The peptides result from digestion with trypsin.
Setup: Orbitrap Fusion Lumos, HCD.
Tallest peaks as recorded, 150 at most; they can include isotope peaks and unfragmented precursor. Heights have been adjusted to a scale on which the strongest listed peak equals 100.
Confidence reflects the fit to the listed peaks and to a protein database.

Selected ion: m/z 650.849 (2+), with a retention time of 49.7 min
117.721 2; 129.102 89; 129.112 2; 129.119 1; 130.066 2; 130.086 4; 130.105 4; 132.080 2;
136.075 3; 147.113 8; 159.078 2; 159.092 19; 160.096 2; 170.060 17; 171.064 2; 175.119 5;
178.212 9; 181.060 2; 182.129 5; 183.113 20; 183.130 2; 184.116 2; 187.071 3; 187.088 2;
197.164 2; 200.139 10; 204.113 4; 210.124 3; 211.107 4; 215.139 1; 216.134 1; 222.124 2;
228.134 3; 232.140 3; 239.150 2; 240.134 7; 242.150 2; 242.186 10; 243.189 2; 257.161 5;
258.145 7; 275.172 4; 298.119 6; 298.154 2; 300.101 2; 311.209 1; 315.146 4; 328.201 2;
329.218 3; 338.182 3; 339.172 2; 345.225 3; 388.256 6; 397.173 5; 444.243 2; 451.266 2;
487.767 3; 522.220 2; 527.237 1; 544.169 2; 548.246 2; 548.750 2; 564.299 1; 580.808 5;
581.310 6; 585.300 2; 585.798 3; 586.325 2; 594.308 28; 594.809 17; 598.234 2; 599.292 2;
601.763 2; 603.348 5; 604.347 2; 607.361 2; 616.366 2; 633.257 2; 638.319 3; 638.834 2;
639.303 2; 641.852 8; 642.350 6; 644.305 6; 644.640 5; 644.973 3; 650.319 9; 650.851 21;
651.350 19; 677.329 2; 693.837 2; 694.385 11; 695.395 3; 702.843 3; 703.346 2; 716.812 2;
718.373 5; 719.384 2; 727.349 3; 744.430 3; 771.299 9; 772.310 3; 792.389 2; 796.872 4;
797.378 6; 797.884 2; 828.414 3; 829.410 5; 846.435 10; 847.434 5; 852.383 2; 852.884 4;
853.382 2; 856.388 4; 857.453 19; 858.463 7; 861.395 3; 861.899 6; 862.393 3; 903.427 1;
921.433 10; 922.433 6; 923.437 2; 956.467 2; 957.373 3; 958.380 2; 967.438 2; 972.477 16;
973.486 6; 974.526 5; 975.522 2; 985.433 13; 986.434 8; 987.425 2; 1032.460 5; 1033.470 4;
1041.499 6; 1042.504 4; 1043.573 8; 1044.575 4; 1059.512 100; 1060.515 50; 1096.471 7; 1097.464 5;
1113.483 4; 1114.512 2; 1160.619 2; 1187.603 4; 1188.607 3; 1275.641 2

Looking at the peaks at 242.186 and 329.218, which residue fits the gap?
Between the peaks lies a gap of 87.032, matching serine (S), for which the residue mass is 87.032.

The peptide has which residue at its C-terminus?
That is arginine (R).

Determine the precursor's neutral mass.
Subtract 1.00728 from the m/z and multiply the result by 2: 1299.683 Da.

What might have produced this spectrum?
IKSDYSYVLGR
Est. probability: 99%
Competing matches: -

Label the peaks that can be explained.
175.12 -> y(1), 232.14 -> y(2), 345.23 -> y(3), 607.36 -> y(5), 694.39 -> y(6), 857.45 -> y(7), 972.48 -> y(8), 1059.51 -> y(9), 1187.60 -> y(10), 594.31 -> y(10)²⁺, 242.19 -> b(2), 329.22 -> b(3), 444.24 -> b(4), 956.47 -> b(8), 328.20 -> y(3)-NH3, 1041.50 -> y(9)-H2O, 585.30 -> y(10)-H2O²⁺, 585.80 -> y(10)-NH3²⁺, 311.21 -> b(3)-H2O, 650.85 -> precursor²⁺, 129.11 -> immonium R, 136.08 -> immonium Y, 243.19 -> b(2)+i, 594.81 -> y(10)²⁺+i, 651.35 -> precursor²⁺+i, 695.40 -> y(6)+i, 858.46 -> y(7)+i, 973.49 -> y(8)+i, 1042.50 -> y(9)-H2O+i, 1060.52 -> y(9)+i, 1188.61 -> y(10)+i
Likely interfering peptide: QVEGMEDWKQDSQLQK [z=3] - 147.11 -> y(1), 228.13 -> b(2), 275.17 -> y(2), 388.26 -> y(3), 603.35 -> y(5), 718.37 -> y(6), 846.44 -> y(7), 974.53 -> y(8), 1275.64 -> y(10)